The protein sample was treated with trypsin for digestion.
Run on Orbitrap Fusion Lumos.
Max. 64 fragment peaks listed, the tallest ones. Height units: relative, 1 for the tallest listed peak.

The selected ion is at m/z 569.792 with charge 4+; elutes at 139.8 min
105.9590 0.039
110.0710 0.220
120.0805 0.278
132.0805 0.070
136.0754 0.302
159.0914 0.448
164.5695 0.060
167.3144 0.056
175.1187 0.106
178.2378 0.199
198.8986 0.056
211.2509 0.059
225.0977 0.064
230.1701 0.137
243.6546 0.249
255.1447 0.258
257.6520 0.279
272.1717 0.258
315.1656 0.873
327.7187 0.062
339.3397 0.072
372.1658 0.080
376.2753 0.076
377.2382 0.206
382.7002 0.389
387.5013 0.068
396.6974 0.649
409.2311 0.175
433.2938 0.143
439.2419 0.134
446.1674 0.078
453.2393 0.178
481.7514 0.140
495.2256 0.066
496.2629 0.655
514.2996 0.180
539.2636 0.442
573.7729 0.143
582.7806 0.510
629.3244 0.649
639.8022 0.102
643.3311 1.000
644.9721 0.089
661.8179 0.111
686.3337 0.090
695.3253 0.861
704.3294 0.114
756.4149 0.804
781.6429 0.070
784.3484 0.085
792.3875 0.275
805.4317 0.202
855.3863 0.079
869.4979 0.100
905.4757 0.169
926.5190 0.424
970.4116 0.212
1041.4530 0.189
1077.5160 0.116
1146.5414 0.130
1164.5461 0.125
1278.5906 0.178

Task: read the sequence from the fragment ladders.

Precursor m/z = 569.792, charge = 4+, neutral mass = 2275.139 Da.

y series from the C-terminal end, starting value H2O + H+ (19.018):
y1 175.1187: +156.1009 = R
y2 272.1717: +97.0530 = P
y3 409.2311: +137.0594 = H
y4 496.2629: +87.0318 = S
y5 643.3311: +147.0682 = F
y6 756.4149: +113.0838 = L/I
y7 869.4979: +113.0830 = L/I
y8 926.5190: +57.0211 = G
Taking the last y ion from MH+ leaves 1349.63 = a gap, left open

In the b series, reading runs from the N-terminus and begins at a proton (1.007):
b1 377.2382: +376.2309 = F with the terminal +229.16
b2 514.2996: +137.0614 = H
b3 629.3244: +115.0248 = D
b4 792.3875: +163.0631 = Y
b5 905.4757: +113.0882 = L/I
b7 1077.5160: +172.0403 = maybe D + G; order not shown
b8 1164.5461: +87.0301 = S

The complement of y 926.5190 lies 186.09 from b 1164.5461: W

Partial sequence: [TMT6plex]-FHDYL<gap 172.0403>SWGLLFSHPR. Each L may be isoleucine.

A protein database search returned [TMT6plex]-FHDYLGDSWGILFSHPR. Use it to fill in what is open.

Gap 172.0403 -> GD (172.048)
The peptide's calculated mass is 2275.138 Da.

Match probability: 99%
Interpreted peaks: imm(H) (110.0710) | imm(F) (120.0805) | imm(Y) (136.0754) | imm(W) (159.0914) | y_1 (175.1187) | SH internal (225.0977) | whole tag (230.1701) | y_2-NH3 (255.1447) | b_2^2 (257.6520) | y_2 (272.1717) | b_3^2 (315.1656) | FSH internal (372.1658) | b_1 (377.2382) | b_4^2 (396.6974) | y_3 (409.2311) | GDSW internal (446.1674) | b_5^2 (453.2393) | b_6^2 (481.7514) | y_4 (496.2629) | b_2 (514.2996) | b_7^2 (539.2636) | b_8-H2O^2 (573.7729) | b_8^2 (582.7806) | b_3 (629.3244) | y_5 (643.3311) | b_10-H2O^2 (695.3253) | b_10^2 (704.3294) | y_6 (756.4149) | b_4 (792.3875) | y_7 (869.4979) | b_5 (905.4757) | y_8 (926.5190) | b_7 (1077.5160) | b_8-H2O (1146.5414) | b_8 (1164.5461)